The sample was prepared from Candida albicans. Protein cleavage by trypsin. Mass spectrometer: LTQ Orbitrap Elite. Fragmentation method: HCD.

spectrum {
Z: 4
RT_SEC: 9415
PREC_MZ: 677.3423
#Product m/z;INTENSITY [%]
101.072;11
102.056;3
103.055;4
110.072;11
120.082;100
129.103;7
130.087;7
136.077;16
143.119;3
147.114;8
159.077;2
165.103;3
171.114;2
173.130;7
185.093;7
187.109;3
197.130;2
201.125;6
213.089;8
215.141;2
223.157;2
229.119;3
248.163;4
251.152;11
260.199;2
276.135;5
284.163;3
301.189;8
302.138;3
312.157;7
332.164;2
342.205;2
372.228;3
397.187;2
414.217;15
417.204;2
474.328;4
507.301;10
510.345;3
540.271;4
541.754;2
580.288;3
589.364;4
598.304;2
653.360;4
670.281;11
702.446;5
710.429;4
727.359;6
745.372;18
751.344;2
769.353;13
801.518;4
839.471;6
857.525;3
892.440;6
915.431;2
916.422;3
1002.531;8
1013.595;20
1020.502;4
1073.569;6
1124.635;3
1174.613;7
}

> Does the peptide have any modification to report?
No modification to report.

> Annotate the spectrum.
147.114 = y1, 260.199 = y2, 510.345 = y4, 710.429 = y6, 839.471 = y7, 1002.531 = y8, 1073.569 = y9, 1174.613 = y10, 159.077 = b2, 397.187 = b4, 670.281 = b7, 769.353 = b8, 916.422 = b9, 129.103 = y1-H2O, 130.087 = y1-NH3, 751.344 = b8-H2O, 173.130 = internal TV-CO, 187.109 = internal VS, 197.130 = internal IT-H2O, 201.125 = internal TV, 215.141 = internal IT, 223.157 = internal HL-CO, 229.119 = internal DI, 251.152 = internal HL, 302.138 = internal VSD, 417.204 = internal SDIT, 102.056 = imm E, 110.072 = imm H, 120.082 = imm F, 136.077 = imm Y

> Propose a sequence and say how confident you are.
SATHSADVFTTVSDITAYEAEHLLK
ID confidence: 99%

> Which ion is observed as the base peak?
What appears at m/z 120.082 is imm F, namely the immonium ion of phenylalanine.

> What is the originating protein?
Glycogen [starch] synthase (GSY1, Q5A850), residues 227 to 251.